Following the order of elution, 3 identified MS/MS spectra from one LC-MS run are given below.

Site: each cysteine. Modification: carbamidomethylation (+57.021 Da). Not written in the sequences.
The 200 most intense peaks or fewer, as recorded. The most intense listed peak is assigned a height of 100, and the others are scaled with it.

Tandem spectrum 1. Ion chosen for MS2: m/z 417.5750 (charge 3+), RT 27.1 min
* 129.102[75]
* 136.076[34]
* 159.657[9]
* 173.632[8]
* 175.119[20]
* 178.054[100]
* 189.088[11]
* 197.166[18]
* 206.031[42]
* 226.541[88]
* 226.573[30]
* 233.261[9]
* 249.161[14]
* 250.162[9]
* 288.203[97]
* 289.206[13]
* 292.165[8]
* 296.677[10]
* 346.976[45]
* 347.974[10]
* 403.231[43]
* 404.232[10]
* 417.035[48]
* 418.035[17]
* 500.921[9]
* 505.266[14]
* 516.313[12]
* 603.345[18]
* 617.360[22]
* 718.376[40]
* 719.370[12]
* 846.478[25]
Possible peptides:
  KLYKDSIDLR (high, 99%)
PTMs: none | Calculated monoisotopic mass: 1249.7030 Da | Bond coverage: 8 of 9 | Protein: Uncharacterized protein (CBS1_04960, A0ABX5QRW9) | Order not fixed by the main ion series: K1-L2
Matched peaks: 136.076 Y immonium, 175.119 y(1), 288.203 y(2), 289.206 y(2) isotope, 403.231 y(3), 404.232 y(3) isotope, 505.266 y(8)++, 516.313 y(4), 603.345 y(5), 718.376 y(6), 846.478 y(7)

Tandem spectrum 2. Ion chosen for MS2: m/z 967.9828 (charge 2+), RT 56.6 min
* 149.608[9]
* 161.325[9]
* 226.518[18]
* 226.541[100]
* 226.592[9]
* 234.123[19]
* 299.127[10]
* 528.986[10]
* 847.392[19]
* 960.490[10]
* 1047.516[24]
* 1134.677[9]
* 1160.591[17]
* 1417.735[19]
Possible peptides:
  NFQGATGVISIDQNGNATK (fairly high, 90%)
PTMs: none | Calculated monoisotopic mass: 1933.9494 Da | Bond coverage: 5 of 18 | Protein: Branched-chain amino acid ABC transporter substrate-binding protein (CBS1_05025, A0ABX5QS27) | Order not fixed by the main ion series: N1-A5, T6-V8, D12-K19
Matched peaks: 234.123 a(2), 847.392 y(8), 960.490 y(9), 1047.516 y(10), 1160.591 y(11), 1417.735 y(14)

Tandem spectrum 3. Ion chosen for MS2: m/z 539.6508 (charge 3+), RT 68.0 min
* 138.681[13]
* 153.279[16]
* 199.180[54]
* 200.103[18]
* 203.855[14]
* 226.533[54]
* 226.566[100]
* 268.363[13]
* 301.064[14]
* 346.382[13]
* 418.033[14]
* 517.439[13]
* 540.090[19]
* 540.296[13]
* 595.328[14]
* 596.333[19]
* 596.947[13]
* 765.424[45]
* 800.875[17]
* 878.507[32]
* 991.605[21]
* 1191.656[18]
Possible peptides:
  IIAQAELIGLYERK (fairly high, 90%)
PTMs: none | Calculated monoisotopic mass: 1615.9297 Da | Bond coverage: 5 of 13 | Protein: YbhB/YbcL family Raf kinase inhibitor-like protein (CBS1_00325, A0ABX5QPM0) | Order not fixed by the main ion series: I1-Q4, A5-E6, G9-L10, Y11-K14
Matched peaks: 199.180 a(2), 595.328 y(4), 596.333 y(10)++, 765.424 y(6), 878.507 y(7), 991.605 y(8), 1191.656 y(10)

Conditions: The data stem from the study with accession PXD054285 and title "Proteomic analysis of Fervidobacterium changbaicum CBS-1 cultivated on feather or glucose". The sample is from Fervidobacterium changbaicum. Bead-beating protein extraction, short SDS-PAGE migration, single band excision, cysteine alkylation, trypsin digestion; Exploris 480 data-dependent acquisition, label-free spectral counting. The sample: strain: CBS-1; genome: CP026721. Digest: trypsin. Mass spectrometer used: Orbitrap Exploris 480.